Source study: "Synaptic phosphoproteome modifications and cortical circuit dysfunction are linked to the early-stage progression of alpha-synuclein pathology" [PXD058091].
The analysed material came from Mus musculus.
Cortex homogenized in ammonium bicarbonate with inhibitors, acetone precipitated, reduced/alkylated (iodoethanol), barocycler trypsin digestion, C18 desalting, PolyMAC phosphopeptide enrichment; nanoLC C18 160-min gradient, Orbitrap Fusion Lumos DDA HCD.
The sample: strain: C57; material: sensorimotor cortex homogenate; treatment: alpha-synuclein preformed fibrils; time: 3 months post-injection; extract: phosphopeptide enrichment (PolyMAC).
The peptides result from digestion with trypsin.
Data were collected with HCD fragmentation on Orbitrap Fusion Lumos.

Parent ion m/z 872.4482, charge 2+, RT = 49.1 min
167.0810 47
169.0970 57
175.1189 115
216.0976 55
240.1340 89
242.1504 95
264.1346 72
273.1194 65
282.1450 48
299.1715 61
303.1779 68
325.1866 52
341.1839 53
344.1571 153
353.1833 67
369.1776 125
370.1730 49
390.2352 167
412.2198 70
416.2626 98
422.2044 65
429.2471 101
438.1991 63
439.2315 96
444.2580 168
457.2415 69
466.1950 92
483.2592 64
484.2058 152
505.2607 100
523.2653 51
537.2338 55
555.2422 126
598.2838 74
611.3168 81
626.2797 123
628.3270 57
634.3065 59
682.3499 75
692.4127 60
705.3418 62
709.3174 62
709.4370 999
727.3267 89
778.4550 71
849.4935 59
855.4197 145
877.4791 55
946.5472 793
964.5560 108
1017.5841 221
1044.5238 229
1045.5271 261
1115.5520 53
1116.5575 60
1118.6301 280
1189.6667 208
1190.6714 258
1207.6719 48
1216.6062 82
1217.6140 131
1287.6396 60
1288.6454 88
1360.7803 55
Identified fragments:
- y1, 175.1189
- y2, 303.1779
- y3, 416.2626
- y6, 709.4370
- y9, 1044.5238
- y10, 1115.5520
- y11, 1216.6062
- y12, 1287.6396
- b4, 344.1571
- b5, 457.2415
- y6-NH3, 692.4127
- y7-H3PO4, 778.4550
- y8-H3PO4, 849.4935
- y9-H3PO4, 946.5472
- y10-H3PO4, 1017.5841
- y11-H3PO4, 1118.6301
- y12-H3PO4, 1189.6667
- b5-H2O, 439.2315
- b7-H2O, 611.3168
- b8-H2O, 682.3499
- a5, 429.2471
- internal-AP, 169.0970
- internal-SQ, 216.0976
- internal-APA, 240.1340
- internal-LQ, 242.1504
- internal-SQG, 273.1194
- internal-QGL, 299.1715
- internal-ATAP, 341.1839
- y9 M+1, 1045.5271
- y10 M+1, 1116.5575
- y12-H3PO4 M+1, 1190.6714
- y12 M+1, 1288.6454
Candidates, best first:
* ASQGLATAPAS(+79.97)PPVLQR | 99%
PTMs: phosphorylation on S11 | Chemical formula: C72H123N22O26P | Theoretical neutral mass: 1742.8716 Da | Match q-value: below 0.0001 | Protein: Apical junction component 1 homolog (Ajm1, A2AJA9)